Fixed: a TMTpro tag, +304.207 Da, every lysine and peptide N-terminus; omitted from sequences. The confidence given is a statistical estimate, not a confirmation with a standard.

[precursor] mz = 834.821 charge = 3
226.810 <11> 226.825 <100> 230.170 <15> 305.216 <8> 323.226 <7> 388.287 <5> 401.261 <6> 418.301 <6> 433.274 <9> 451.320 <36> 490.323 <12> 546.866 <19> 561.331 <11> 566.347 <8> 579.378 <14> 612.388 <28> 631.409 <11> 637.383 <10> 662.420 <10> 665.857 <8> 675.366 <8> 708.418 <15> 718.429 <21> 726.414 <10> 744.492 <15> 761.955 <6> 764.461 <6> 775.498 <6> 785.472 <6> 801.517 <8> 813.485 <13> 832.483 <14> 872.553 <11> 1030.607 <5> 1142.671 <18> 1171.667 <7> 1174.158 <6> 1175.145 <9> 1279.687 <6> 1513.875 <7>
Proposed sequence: LKELMPDVELM[Oxidation]QK - confident, 99%
Chemical formula: C93[13C]21H195N19[15N]6O31S2
Calculated mass: 2501.4419 Da
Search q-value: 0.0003
Stretches of unproven order: K2-E3, P6-D7, V8-E9
Fragment ions:
451.320 y1
612.388 b5²⁺
718.429 b7²⁺
546.866 b4²⁺
579.378 y2
832.483 b9²⁺
813.485 precursor-CH4SO³⁺
490.323 b3²⁺
662.420 y3-CH4SO
726.414 y3
305.216 whole tag
1279.687 y8
775.498 y4-CH4SO
418.301 b1
Probably mixed in: GLGVLGAGTM[Oxidation]GGGIAYVAADK [z=3] - y2 566.347, b4 631.409, y3 637.383, y4 708.418, b5 744.492, b6 801.517, b7 872.553

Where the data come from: The digestion used trypsin. Spectra were acquired on Orbitrap Fusion Lumos.